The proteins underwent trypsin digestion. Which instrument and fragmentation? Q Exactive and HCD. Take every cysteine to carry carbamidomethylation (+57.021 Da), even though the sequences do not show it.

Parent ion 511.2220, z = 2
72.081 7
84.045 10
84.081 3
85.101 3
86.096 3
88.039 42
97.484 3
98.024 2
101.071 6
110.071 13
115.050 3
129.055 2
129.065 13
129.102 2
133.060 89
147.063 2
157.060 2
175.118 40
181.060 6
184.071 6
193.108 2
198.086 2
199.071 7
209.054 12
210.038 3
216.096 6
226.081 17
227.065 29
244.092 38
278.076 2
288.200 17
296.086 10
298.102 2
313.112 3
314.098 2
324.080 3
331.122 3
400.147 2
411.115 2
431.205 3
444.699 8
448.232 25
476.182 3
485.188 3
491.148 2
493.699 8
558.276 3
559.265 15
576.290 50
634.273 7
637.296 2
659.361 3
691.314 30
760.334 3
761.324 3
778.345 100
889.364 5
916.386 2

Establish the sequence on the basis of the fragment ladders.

Precursor m/z 511.2220, charge 2+, neutral mass 1020.429 Da.

y ladder as read from the C-terminus, with water plus a proton (19.018) as the base:
y1 175.118: +156.100 = R
y2 288.200: +113.082 = L/I
y3 448.232: +160.032 = C(+57.02)
y4 576.290: +128.058 = Q
y5 691.314: +115.024 = D
y6 778.345: +87.031 = S
From the end of the y ladder to the whole peptide (MH+): 243.09 = possibly D + Q, or E + N, or G + W (order not shown)

Series: b; read from: N-terminus; start: a proton (1.007):
b2 244.092: +243.085 = possibly D + Q, or E + N, or G + W (order not shown)
b3 331.122: +87.030 = S

Putting the steps together: [gap 243.085]SDQCLR. This is not a full sequence. Read L as L or I.

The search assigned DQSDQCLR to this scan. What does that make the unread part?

DQ weighs 243.086, for the gap of 243.085.
Peptide mass: 1020.429 Da (calculated).

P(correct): 0.99
Identified fragments:
m/z 84.045: imm(Q-NH3)
m/z 86.096: imm(L/I)
m/z 88.039: a1
m/z 101.071: imm(Q)
m/z 175.118: y1
m/z 216.096: a2
m/z 226.081: b2-H2O
m/z 227.065: b2-NH3
m/z 244.092: b2
m/z 288.200: y2
m/z 313.112: b3-H2O
m/z 314.098: b3-NH3
m/z 331.122: b3
m/z 431.205: y3-NH3
m/z 444.699: y7-H2O^2+
m/z 448.232: y3
m/z 558.276: y4-H2O
m/z 559.265: y4-NH3
m/z 576.290: y4
m/z 691.314: y5
m/z 760.334: y6-H2O
m/z 761.324: y6-NH3
m/z 778.345: y6